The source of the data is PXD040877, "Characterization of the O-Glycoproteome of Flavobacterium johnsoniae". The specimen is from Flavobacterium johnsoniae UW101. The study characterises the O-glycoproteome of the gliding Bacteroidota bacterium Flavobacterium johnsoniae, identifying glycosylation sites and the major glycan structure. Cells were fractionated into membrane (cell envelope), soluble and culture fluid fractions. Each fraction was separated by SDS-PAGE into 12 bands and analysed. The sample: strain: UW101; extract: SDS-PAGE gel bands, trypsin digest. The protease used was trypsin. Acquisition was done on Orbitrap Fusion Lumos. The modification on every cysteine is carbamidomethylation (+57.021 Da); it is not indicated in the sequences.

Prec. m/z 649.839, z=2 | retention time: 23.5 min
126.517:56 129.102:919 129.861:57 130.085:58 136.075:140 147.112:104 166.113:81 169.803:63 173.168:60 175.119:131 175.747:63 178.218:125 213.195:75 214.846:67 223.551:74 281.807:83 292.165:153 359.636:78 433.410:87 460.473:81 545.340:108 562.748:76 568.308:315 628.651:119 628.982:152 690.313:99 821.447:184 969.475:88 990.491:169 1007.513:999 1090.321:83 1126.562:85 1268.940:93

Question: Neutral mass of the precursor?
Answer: That works out to 1297.663 Da: (m/z − 1.00728) × 2.

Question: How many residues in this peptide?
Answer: 10 residues.

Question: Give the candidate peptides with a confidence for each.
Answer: YKGEFEERLK - very high

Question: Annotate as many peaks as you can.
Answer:
- 147.112: y1
- 545.340: y4
- 821.447: y6
- 1007.513: y8
- 568.308: y9 2+
- 292.165: b2
- 129.102: y1-H2O
- 130.085: y1-NH3
- 990.491: y8-NH3
- 136.075: imm(Y)